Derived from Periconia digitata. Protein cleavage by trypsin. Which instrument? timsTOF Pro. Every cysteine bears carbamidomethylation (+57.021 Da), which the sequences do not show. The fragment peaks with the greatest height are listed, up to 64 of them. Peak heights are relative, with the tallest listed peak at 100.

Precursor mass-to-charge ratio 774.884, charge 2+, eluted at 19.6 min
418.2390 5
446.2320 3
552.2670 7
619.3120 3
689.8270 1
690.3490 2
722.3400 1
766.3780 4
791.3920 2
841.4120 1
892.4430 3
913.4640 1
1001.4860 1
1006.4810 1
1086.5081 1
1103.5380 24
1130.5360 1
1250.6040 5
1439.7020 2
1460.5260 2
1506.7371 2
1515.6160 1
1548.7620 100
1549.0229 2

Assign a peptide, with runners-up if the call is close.
1. LGAGFPNTTAGSSVNR, probability 99%

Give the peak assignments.
y_6 619.3120
y_7 +A 690.3490
y_8 +T 791.3920
y_9 +T 892.4430
y_10 +N 1006.4810
y_11 +P 1103.5380
y_11++ 552.2670
y_12 +F 1250.6040
y_14++ +AG 689.8270
b_5 446.2320
y_11-NH3 1086.5081
b_9-H2O 841.4120
a_5 418.2390
p-NH3++ 766.3780
p 1548.7620

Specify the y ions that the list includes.
y6, y7, y8, y9, y10, y11, y12 and y14.

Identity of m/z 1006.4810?
m/z: 1006.4810 | Ion: y_10 | Description: the last 10 residues (NTTAGSSVNR), charge 1+

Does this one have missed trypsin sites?
No missed sites.